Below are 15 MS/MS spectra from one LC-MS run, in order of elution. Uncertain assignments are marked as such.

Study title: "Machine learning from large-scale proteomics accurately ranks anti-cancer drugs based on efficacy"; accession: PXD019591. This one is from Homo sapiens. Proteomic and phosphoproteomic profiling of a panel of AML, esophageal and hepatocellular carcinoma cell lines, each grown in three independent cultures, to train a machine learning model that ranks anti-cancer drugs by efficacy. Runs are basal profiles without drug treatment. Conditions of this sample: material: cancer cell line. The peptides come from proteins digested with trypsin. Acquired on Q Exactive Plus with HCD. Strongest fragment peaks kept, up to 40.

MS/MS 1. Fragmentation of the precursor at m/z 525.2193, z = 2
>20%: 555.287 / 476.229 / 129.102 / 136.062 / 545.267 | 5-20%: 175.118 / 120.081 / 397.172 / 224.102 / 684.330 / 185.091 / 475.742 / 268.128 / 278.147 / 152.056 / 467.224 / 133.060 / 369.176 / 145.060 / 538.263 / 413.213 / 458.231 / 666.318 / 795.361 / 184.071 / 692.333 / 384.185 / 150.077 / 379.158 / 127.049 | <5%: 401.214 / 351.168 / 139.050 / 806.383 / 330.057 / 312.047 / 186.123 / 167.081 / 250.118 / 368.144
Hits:
* S(ph)PTEPGPER (0.55)
* SPT(ph)EPGPER (0.40)
Interpreted peaks for the first candidate: 555.287 is y5; 476.229 is precursor-H3PO4²⁺; 175.118 is y1; 397.172 is b4-H3PO4; 684.330 is y6; 268.128 is b3-H3PO4; 278.147 is y5²⁺; 538.263 is y5-NH3; 458.231 is y4; 666.318 is y6-H2O; 384.185 is y3-NH3; 401.214 is y3; 167.081 is b2-H3PO4

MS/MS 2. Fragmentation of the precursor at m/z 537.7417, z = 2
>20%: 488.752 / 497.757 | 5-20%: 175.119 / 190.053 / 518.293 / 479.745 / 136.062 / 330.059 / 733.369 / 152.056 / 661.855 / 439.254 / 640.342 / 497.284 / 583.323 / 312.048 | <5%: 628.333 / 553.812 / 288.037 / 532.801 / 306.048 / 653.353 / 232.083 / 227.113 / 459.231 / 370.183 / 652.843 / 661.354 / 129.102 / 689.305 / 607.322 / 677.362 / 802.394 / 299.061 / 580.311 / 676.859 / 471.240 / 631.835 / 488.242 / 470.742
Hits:
* SRGS(ph)MSTLR (0.90)
Bond coverage: 2 of 8
Interpreted peaks: 488.752 is precursor-H3PO4²⁺; 175.119 is y1; 733.369 is y7-H3PO4; 227.113 is b2-NH3; 370.183 is b4-H3PO4; 689.305 is b7-H3PO4; 607.322 is y5; 802.394 is b8-H3PO4

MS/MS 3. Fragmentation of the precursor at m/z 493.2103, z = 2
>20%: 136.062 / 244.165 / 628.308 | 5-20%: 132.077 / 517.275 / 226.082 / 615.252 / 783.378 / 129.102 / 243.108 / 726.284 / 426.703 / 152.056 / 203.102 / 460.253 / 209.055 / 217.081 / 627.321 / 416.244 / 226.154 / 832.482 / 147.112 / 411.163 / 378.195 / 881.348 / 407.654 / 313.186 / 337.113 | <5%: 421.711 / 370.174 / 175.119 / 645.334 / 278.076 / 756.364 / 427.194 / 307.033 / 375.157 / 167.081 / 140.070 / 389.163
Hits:
* NQQGFS(ph)PK (0.99)
Bond coverage: 5 of 7
Interpreted peaks: 244.165 is y2; 517.275 is y5-H3PO4; 226.082 is b2-NH3; 615.252 is y5; 129.102 is y1-H2O; 243.108 is b2; 726.284 is y6-NH3; 460.253 is y4-H3PO4; 226.154 is y2-H2O; 147.112 is y1; 411.163 is y3; 313.186 is y3-H3PO4; 645.334 is y6-H3PO4

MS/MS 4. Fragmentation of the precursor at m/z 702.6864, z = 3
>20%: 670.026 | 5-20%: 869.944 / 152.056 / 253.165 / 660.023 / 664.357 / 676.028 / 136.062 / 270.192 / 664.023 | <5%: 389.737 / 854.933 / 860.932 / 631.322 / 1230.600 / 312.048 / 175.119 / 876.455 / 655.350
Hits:
* LRPVS(ph)SRPQETVQAQSSR (0.35)
* LRPVSS(ph)RPQETVQAQSSR (0.25)
Interpreted peaks for the first candidate: 670.026 is precursor-H3PO4³⁺; 869.944 is y16-H3PO4²⁺; 253.165 is b2-NH3; 270.192 is b2; 389.737 is b7-H3PO4²⁺; 1230.600 is b10; 175.119 is y1; 876.455 is b7

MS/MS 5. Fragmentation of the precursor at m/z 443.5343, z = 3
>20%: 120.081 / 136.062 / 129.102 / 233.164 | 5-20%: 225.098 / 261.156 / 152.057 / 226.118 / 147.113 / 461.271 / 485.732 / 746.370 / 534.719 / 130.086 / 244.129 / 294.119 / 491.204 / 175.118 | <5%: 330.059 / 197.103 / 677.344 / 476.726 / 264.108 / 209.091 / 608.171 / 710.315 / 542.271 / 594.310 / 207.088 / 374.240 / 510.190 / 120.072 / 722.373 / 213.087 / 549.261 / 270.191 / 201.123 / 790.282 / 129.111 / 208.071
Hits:
* FLSHS(ph)TDSLNK (0.90)
* FLSHST(ph)DSLNK (0.05)
Bond coverage: 7 of 10
Interpreted peaks for the first candidate: 120.081 is imm(F); 129.102 is y1-H2O; 233.164 is a2; 225.098 is SH internal; 261.156 is b2; 147.113 is y1; 461.271 is y4; 485.732 is b9-H3PO4²⁺; 746.370 is y7-H3PO4; 534.719 is b9²⁺; 130.086 is y1-NH3; 244.129 is y2-NH3; 491.204 is y8²⁺; 197.103 is SH-CO internal; 677.344 is y6; 542.271 is y10-H3PO4²⁺; 207.088 is SH-H2O internal; 374.240 is y3; 201.123 is LS internal

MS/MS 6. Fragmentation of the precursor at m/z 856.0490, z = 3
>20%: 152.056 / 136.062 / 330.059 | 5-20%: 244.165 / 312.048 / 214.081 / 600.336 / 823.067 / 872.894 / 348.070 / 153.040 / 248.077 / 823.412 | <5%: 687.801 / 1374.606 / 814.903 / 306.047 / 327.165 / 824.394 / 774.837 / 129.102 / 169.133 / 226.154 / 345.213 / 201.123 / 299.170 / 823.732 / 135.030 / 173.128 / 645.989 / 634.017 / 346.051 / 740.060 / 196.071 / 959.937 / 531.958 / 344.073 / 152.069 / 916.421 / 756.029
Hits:
* GSSLSSESSPVSSPATNHSS(ph)PASTPK (0.65)
* GSSLSSESSPVSSPATNHS(ph)SPASTPK (0.15)
* GSSLSSESSPVSSPAT(ph)NHSSPASTPK (0.05)
Interpreted peaks for the first candidate: 244.165 is y2; 214.081 is b3-H2O; 600.336 is y6; 872.894 is y17²⁺; 687.801 is y13²⁺; 1374.606 is y13; 327.165 is b4-H2O; 774.837 is y15²⁺; 129.102 is y1-H2O; 226.154 is y2-H2O; 345.213 is y3; 959.937 is y19²⁺; 916.421 is y18²⁺

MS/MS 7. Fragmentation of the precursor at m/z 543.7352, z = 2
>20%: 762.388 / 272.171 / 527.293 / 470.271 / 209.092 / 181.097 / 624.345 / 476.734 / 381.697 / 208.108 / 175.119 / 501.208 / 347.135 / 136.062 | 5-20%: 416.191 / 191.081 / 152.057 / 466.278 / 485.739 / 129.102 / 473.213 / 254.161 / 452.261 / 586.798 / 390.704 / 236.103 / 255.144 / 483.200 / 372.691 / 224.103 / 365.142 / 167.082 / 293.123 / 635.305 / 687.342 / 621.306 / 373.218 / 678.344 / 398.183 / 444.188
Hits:
* (pyro)-QPSS(ph)PGPTPR (0.90)
* (pyro)-QPS(ph)SPGPTPR (0.10)
Bond coverage: 7 of 9
Interpreted peaks for the first candidate: 272.171 is y2; 527.293 is y5; 470.271 is y4; 209.092 is b2; 181.097 is a2; 624.345 is y6; 175.119 is y1; 191.081 is b2-H2O; 254.161 is y2-H2O; 452.261 is y4-H2O; 390.704 is y8-H3PO4²⁺; 255.144 is y2-NH3; 365.142 is b4-H3PO4; 373.218 is y3

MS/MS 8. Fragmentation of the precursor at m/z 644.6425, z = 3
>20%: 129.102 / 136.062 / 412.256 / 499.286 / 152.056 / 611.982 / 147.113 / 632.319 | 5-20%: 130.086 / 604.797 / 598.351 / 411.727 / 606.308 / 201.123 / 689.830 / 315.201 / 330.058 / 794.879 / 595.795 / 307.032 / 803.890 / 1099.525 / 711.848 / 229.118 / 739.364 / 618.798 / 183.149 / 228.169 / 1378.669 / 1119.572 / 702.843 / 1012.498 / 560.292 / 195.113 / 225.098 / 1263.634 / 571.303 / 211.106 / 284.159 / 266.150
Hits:
* KVEVDGSLS(ph)DSHVSPPAK (0.90)
* KVEVDGSLSDS(ph)HVSPPAK (0.05)
Bond coverage: 8 of 17
Interpreted peaks for the first candidate: 129.102 is y1-H2O; 412.256 is y4; 499.286 is y5; 611.982 is precursor-H3PO4³⁺; 147.113 is y1; 632.319 is y13-H3PO4²⁺; 130.086 is y1-NH3; 598.351 is y6; 411.727 is y8²⁺; 201.123 is y2-NH3; 689.830 is y14-H3PO4²⁺; 315.201 is y3; 803.890 is y16-H3PO4²⁺; 1099.525 is b11-H3PO4; 711.848 is b14-H3PO4²⁺; 229.118 is VE internal; 739.364 is y15-H3PO4²⁺; 618.798 is b12-H3PO4²⁺; 228.169 is b2; 1378.669 is y14-H3PO4; 1119.572 is y11-H3PO4; 1012.498 is b10-H3PO4; 560.292 is y11-H3PO4²⁺; 195.113 is PP internal; 225.098 is SH internal; 1263.634 is y13-H3PO4; 571.303 is b5; 211.106 is VE-H2O internal; 284.159 is VSP internal; 266.150 is PPA internal

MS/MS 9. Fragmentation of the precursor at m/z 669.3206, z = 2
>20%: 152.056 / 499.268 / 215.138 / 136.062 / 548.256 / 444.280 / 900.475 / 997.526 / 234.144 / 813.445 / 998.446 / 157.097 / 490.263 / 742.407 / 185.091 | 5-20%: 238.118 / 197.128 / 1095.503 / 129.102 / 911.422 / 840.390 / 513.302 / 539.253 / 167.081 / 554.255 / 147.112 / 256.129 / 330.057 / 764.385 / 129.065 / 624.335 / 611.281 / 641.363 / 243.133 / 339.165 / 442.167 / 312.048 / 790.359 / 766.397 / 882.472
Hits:
* EIPSATQS(ph)PISK (0.99)
Bond coverage: 8 of 11
Interpreted peaks: 499.268 is y10-H3PO4²⁺; 215.138 is a2; 548.256 is y10²⁺; 444.280 is y4; 900.475 is y9-H3PO4; 997.526 is y10-H3PO4; 234.144 is y2; 813.445 is y8-H3PO4; 998.446 is y9; 157.097 is PS-CO internal; 742.407 is y7-H3PO4; 185.091 is PS internal; 238.118 is PSA-H2O internal; 1095.503 is y10; 129.102 is y1-H2O; 911.422 is y8; 840.390 is y7; 513.302 is y5-H3PO4; 539.253 is y10-H2O²⁺; 167.081 is PS-H2O internal; 147.112 is y1; 256.129 is PSA internal; 611.281 is y5; 641.363 is y6-H3PO4; 243.133 is b2

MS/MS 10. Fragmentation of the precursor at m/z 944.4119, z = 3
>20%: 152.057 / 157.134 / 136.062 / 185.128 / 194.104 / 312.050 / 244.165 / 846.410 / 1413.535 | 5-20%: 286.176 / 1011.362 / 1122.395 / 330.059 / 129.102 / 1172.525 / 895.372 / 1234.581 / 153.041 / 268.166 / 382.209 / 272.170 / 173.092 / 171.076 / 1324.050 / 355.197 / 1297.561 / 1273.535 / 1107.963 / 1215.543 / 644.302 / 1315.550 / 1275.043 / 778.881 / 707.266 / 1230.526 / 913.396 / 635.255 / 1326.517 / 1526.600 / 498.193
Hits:
* LATSSASSQSHTFISSVESEC(cam)HSS(ph)PK (0.65)
* LATSSASSQSHTFISSVESEC(cam)HS(ph)SPK (0.25)
Interpreted peaks for the first candidate: 157.134 is a2; 185.128 is b2; 244.165 is y2; 846.410 is b17²⁺; 1413.535 is y12; 286.176 is b3; 1011.362 is y8; 1122.395 is y9-H2O; 129.102 is y1-H2O; 268.166 is b3-H2O; 173.092 is AT internal; 1324.050 is y24²⁺; 355.197 is b4-H2O; 1273.535 is y23²⁺; 644.302 is b13-H2O²⁺; 1315.550 is y12-H3PO4; 1275.043 is y24-H3PO4²⁺; 707.266 is y12²⁺; 913.396 is y8-H3PO4; 635.255 is y5; 1326.517 is y11; 1526.600 is y13; 498.193 is y4

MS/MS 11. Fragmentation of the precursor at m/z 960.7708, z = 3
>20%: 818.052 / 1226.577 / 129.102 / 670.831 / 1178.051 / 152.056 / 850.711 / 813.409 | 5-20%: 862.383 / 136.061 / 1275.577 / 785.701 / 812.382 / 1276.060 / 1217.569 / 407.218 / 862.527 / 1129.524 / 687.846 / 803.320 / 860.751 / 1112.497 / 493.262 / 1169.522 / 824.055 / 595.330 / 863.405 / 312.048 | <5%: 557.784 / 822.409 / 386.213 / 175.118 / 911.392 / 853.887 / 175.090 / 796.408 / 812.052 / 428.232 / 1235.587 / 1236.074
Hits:
* AMKPPGGESSNLFGS(ph)PEEATPSSRPNR (0.65)
* AMKPPGGESS(ph)NLFGSPEEATPSSRPNR (0.10)
* AMKPPGGES(ph)SNLFGSPEEATPSSRPNR (0.10)
Interpreted peaks for the first candidate: 1226.577 is y11-NH3; 670.831 is y12²⁺; 1178.051 is y23-H3PO4²⁺; 850.711 is y24³⁺; 1275.577 is y24²⁺; 407.218 is y7²⁺; 1129.524 is y22-H3PO4²⁺; 1112.497 is y20-H2O²⁺; 493.262 is y9²⁺; 1169.522 is y22-H2O²⁺; 557.784 is y10²⁺; 386.213 is y3; 175.118 is y1; 175.090 is a2; 796.408 is y7-NH3; 428.232 is b4

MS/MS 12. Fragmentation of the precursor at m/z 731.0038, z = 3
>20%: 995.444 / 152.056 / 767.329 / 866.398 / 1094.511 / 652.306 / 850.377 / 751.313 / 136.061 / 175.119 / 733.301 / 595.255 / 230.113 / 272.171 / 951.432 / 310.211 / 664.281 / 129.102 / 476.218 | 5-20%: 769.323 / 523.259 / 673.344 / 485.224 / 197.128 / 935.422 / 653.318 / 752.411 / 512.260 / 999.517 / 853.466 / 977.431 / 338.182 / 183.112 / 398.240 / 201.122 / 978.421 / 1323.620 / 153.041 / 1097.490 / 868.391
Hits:
* RAS(ph)TVSSVTQVEVDENAYR (0.70)
* RAST(ph)VSSVTQVEVDENAYR (0.25)
Interpreted peaks for the first candidate: 995.444 is y8; 767.329 is y6; 866.398 is y7; 1094.511 is y9; 652.306 is y5; 850.377 is b8-H2O; 751.313 is b7-H2O; 175.119 is y1; 595.255 is b5; 230.113 is TQ internal; 951.432 is b9-H2O; 664.281 is b6-H2O; 476.218 is b9-H2O²⁺; 769.323 is b7; 523.259 is y4; 485.224 is b9²⁺; 999.517 is b10-H3PO4; 977.431 is y8-H2O; 338.182 is y2; 183.112 is TV-H2O internal; 201.122 is TV internal; 978.421 is y8-NH3; 1323.620 is y11; 1097.490 is b10; 868.391 is b8

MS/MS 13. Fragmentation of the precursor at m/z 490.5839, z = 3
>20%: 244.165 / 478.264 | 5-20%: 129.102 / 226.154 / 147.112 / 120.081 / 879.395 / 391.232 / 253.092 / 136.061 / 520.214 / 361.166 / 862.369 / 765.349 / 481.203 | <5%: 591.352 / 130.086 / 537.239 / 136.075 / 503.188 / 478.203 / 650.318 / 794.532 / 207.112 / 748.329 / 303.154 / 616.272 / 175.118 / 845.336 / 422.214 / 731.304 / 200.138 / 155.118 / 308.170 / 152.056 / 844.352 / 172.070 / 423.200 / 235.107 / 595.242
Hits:
* NGIHDLDNISFPK (0.99)
Bond coverage: 10 of 12
Interpreted peaks: 244.165 is y2; 478.264 is y4; 129.102 is y1-H2O; 226.154 is y2-H2O; 147.112 is y1; 120.081 is imm(F); 879.395 is b8; 391.232 is y3; 253.092 is HD internal; 520.214 is b5-NH3; 862.369 is b8-NH3; 765.349 is b7; 481.203 is HDLD internal; 591.352 is y5; 130.086 is y1-NH3; 537.239 is b5; 650.318 is b6; 207.112 is SF-CO internal; 748.329 is b7-NH3; 422.214 is b4; 308.170 is GIH internal; 172.070 is b2; 423.200 is GIHD internal; 235.107 is SF internal

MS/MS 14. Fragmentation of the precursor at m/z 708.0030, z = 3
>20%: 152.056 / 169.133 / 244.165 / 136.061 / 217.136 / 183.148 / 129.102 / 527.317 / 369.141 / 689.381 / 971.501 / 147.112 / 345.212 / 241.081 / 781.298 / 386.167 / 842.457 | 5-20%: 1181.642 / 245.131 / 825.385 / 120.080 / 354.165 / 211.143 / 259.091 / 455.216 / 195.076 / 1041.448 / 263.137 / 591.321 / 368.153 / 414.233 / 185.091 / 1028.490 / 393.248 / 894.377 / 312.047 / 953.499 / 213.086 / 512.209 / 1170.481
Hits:
* QEQINTEPLEDTVLS(ph)PTK (0.90)
Bond coverage: 4 of 17
Interpreted peaks: 129.102 is y1-H2O; 527.317 is y5-H3PO4; 369.141 is b3-NH3; 971.501 is y9-H3PO4; 147.112 is y1; 345.212 is y3; 241.081 is b2-NH3; 386.167 is b3; 842.457 is y8-H3PO4; 1181.642 is y11-H3PO4; 825.385 is b7-H2O; 455.216 is PLED internal; 591.321 is y11-H3PO4²⁺; 368.153 is b3-H2O; 414.233 is y4-H3PO4; 512.209 is y4

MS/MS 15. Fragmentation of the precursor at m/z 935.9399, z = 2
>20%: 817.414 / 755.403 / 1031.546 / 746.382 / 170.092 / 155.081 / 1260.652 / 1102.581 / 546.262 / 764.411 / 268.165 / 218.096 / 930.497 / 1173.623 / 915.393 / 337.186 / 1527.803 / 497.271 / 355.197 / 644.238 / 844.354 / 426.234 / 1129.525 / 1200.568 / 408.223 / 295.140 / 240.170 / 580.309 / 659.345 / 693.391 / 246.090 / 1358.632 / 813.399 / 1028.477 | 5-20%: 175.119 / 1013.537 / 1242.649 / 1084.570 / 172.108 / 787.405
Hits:
* NMPGLSAATLASLGGTSS(ph)R (0.45)
* NMPGLSAATLASLGGTS(ph)SR (0.35)
* NMPGLSAATLASLGGT(ph)SSR (0.20)
Interpreted peaks for the first candidate: 817.414 is y9-H3PO4; 1031.546 is y11-H3PO4; 746.382 is y8-H3PO4; 155.081 is PG internal; 1260.652 is y14-H3PO4; 1102.581 is y12-H3PO4; 546.262 is y6-H3PO4; 764.411 is y17-H3PO4²⁺; 268.165 is PGL internal; 218.096 is a2; 930.497 is y10-H3PO4; 1173.623 is y13-H3PO4; 915.393 is y9; 1527.803 is y17-H3PO4; 497.271 is PGLSAA internal; 355.197 is PGLS internal; 644.238 is y6; 844.354 is y8; 426.234 is PGLSA internal; 1129.525 is y11; 1200.568 is y12; 659.345 is y7-H3PO4; 246.090 is b2; 1358.632 is y14; 813.399 is y17²⁺; 1028.477 is y10; 175.119 is y1